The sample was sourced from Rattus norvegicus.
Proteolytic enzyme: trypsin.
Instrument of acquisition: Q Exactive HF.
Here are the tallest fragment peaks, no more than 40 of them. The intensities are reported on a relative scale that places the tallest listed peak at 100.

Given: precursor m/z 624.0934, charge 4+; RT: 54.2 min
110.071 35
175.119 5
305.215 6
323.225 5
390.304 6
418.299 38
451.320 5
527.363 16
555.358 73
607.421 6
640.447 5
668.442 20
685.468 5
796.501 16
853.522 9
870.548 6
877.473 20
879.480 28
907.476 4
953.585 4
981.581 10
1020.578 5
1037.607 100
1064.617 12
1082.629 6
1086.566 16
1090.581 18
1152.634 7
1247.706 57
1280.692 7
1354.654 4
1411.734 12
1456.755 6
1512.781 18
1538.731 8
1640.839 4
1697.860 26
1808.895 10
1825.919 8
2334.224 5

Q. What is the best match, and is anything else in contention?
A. (+304.21)-LHLQGQTMQDPFGEK(+304.21)R (very strong, 99%)

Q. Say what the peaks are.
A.
mz,ion
110.07,imm. H
175.12,y1
305.22,intact tag
390.30,a1
418.30,b1
527.36,a2
555.36,b2
607.42,y2
640.45,a3
668.44,b3
796.50,b4
853.52,b5
953.59,a6
981.58,b6
1020.58,y6-NH3
1037.61,y6
1064.62,b7-H2O
1082.63,b7
1152.63,y7
1280.69,y8
1411.73,y9
1456.76,b10
1512.78,y10
1640.84,y11
1697.86,y12
1808.90,y13-NH3
1825.92,y13

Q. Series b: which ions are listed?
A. b1, b2, b3, b4, b5, b6, b7 and b10.

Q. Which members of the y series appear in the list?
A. y1, y2, y6, y7, y8, y9, y10, y11, y12 and y13.

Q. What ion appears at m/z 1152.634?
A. m/z 1152.634 is identified as y7, representing the last 7 residues (DPFGEKR), charge 1+.